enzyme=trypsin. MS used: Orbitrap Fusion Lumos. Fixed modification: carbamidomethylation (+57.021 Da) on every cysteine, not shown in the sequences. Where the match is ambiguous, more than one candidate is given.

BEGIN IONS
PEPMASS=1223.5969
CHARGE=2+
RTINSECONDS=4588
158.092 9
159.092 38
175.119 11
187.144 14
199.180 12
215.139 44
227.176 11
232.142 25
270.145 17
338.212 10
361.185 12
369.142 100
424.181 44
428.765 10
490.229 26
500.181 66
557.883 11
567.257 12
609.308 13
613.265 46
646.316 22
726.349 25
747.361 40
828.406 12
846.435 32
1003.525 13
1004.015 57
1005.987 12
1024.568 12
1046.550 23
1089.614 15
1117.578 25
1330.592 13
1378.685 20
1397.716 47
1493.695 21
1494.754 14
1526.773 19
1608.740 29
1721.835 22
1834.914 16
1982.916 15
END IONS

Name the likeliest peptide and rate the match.
[-17.0265]-QAADMILLNDNFASIVTGVEEGR
Certainty: 0.90

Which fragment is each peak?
{"y1-NH3+": 158.09, "y1+": 175.12, "internal IL-CO": 199.18, "internal IL": 227.18, "y2+": 232.14, "y3+": 361.19, "b4+": 369.14, "y4+": 490.23, "b5+": 500.18, "b6+": 613.27, "y6+": 646.32, "b7+": 726.35, "y7+": 747.36, "y8-H2O+": 828.41, "y8+": 846.44, "y10+": 1046.55, "y11+": 1117.58, "y13+": 1378.69, "y14+": 1493.70}